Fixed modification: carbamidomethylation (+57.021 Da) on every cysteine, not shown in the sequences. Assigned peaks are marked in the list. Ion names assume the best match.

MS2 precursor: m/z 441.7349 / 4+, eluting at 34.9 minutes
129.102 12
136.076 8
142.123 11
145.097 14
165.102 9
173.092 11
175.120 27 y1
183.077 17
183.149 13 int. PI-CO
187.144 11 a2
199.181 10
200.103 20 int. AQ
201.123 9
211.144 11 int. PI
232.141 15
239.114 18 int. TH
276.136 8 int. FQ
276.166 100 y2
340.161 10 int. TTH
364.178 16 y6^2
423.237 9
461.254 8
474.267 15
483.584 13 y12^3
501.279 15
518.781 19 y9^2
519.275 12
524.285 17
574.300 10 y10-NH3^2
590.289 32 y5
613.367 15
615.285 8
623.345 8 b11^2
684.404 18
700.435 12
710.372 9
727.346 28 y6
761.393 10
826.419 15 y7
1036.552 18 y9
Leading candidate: LTTHFQPIVHAQDTR 0.99
Calculated monoisotopic mass: 1762.9115 Da | Matched intensity: 59% | Protein match: EAL domain protein (MXAN_2424, Q1D9M9) | Protein's organism: Myxococcus xanthus | Neutral mass: 1762.910 Da

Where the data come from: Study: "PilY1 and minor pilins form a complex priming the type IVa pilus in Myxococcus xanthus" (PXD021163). Source species: Myxococcus xanthus DK 1622. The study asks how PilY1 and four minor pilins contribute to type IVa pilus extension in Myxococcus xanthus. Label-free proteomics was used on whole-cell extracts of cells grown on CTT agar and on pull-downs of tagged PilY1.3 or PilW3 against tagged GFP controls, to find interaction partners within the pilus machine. The sample: strain: DK1622 derivative. Digested with trypsin. What were the spectra measured on? Q Exactive.